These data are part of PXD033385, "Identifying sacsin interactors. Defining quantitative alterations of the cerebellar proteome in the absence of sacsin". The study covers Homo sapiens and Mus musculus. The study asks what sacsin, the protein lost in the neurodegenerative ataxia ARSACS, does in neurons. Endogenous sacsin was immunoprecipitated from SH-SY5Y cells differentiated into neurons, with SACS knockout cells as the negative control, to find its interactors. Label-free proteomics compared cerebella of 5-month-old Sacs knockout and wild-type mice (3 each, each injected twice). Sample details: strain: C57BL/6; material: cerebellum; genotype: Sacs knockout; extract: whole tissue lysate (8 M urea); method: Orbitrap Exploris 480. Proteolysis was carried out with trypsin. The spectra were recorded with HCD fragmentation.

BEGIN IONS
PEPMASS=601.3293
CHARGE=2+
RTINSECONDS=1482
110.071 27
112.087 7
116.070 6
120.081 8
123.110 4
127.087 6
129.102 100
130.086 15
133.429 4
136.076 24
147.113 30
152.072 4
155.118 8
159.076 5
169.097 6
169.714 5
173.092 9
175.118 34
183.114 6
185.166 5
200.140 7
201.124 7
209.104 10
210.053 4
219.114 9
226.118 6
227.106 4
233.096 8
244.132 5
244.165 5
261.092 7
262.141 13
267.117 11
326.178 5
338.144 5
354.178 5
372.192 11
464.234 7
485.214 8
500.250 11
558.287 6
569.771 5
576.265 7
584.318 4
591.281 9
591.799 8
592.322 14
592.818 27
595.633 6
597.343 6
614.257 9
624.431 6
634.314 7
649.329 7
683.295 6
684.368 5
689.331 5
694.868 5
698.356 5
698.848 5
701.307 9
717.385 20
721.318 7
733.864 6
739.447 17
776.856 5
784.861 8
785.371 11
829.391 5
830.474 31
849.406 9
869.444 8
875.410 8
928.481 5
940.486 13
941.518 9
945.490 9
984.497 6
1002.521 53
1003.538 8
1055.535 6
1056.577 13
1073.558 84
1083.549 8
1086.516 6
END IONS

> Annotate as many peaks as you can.
175.118 [y1 +R] | 717.385 [y6] | 830.474 [y7 +L] | 945.490 [y8 +D] | 1002.521 [y9 +G] | 1073.558 [y10 +A] | 200.140 [b2 +KA] | 372.192 [b4 +GD] | 928.481 [b9] | 984.497 [y9-H2O] | 1055.535 [y10-H2O] | 183.114 [b2-NH3] | 354.178 [b4-H2O] | 592.322 [precursor-H2O^2+] | 592.818 [precursor-NH3^2+] | 112.087 [immonium R-NH3]

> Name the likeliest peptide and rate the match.
KAGDLSNELVR [firm]

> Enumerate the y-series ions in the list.
y1, y6, y7, y8, y9 and y10.

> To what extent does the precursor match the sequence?
Compared with the calculated m/z (601.3304), the error amounts to -1.8 ppm.

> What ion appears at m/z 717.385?
Peak m/z 717.385 -> y6: the last 6 residues (SNELVR), charge 1+.